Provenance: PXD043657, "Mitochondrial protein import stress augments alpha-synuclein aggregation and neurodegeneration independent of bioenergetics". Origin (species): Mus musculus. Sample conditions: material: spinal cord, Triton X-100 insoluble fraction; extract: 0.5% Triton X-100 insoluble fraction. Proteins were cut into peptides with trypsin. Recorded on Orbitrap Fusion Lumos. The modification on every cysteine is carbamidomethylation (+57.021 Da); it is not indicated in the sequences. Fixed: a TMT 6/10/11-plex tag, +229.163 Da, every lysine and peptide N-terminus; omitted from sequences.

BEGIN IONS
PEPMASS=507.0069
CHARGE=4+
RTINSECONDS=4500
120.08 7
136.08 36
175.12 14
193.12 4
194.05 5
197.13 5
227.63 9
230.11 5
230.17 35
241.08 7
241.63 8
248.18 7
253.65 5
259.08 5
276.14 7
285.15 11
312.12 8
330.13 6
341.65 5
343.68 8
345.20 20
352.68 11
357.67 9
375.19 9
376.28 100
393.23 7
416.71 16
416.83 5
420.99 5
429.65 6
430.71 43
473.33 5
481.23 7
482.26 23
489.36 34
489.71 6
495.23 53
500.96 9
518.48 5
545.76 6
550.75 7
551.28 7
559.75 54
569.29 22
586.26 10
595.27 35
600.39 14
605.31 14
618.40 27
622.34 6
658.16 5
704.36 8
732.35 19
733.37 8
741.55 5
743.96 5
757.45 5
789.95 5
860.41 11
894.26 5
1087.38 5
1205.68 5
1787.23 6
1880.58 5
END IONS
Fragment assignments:
y1 376.28
y2 489.36
y3 618.40
b1 345.20
b2 482.26
b2++ 241.63
b3 569.29
b3++ 285.15
b4 732.35
b5 860.41
b5++ 430.71
b6++ 495.23
b7++ 559.75
b8++ 595.27
y3-H2O 600.39
b3-H2O 551.28
b3-H2O++ 276.14
b4-H2O++ 357.67
b7-H2O++ 550.75
b8-H2O++ 586.26
a4 704.36
internal EEA-H2O 312.12
internal EEA 330.13
imm. Y 136.08
whole tag 230.17
Peptide: DHSYQEEAAM[Oxidation]ELK
Confidence in the match: confident
Molecular formula: C81[13C]8H139N19[15N]2O30S; Monoisotopic mass: 2023.9927 Da; Error: +2.9 ppm; Share of listed intensity explained: 70%; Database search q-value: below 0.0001; Species: Mus musculus; Precursor neutral mass: 2023.998 Da